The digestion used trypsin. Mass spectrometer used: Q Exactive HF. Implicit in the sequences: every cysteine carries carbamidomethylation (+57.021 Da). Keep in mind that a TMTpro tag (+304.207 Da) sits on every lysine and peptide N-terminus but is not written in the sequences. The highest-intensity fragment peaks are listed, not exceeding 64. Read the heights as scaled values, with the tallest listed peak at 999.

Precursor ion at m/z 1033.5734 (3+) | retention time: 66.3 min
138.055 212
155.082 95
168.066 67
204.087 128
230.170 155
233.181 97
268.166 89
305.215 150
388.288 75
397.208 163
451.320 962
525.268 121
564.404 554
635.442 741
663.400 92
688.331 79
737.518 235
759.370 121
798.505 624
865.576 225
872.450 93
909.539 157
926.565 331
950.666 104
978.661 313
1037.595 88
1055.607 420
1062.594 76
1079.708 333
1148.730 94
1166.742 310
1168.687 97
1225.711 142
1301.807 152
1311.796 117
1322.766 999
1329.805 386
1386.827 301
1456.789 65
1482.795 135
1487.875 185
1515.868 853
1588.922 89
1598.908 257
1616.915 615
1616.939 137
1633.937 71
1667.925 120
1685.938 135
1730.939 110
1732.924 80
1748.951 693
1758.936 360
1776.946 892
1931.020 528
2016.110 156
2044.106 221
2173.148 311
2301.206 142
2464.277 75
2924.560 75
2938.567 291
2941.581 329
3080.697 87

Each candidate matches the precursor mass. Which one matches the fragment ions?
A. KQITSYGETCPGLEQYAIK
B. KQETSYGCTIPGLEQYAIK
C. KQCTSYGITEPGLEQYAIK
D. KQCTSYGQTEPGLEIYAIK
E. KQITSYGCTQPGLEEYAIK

KQITSYGETCPGLEQYAIK, listed as A. Matched b and y ion counts: 25 for A, 17 for B, 17 for C, 8 for D and 13 for E.

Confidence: confident
Interpreted peaks: [(1322.77, "y9+"), (451.32, "y1+"), (1776.95, "b10+"), (1515.87, "b8+"), (635.44, "y3+"), (1748.95, "a10+"), (798.51, "y4+"), (1616.92, "b9+"), (564.40, "y2+"), (1931.02, "b12+"), (1055.61, "y6+"), (1329.81, "b6+"), (1758.94, "b10-H2O+"), (1079.71, "b4+"), (926.57, "y5+"), (978.66, "b3+"), (2173.15, "b14+"), (1166.74, "b5+"), (1386.83, "b7+"), (1598.91, "b9-H2O+"), (737.52, "b1+"), (865.58, "b2+"), (2044.11, "b13+"), (1487.88, "a8+"), (397.21, "PGLE internal"), (909.54, "y5-NH3+"), (2016.11, "a13+"), (1301.81, "a6+"), (305.22, "whole tag"), (1225.71, "y8+"), (2301.21, "b15+"), (1482.80, "y10+"), (525.27, "PGLEQ internal"), (1311.80, "b6-H2O+"), (950.67, "a3+"), (1168.69, "y7+"), (155.08, "PG internal"), (1148.73, "b5-H2O+"), (1588.92, "a9+"), (268.17, "PGL internal"), (1037.60, "y6-H2O+"), (688.33, "PGLEQY internal"), (2464.28, "b16+")]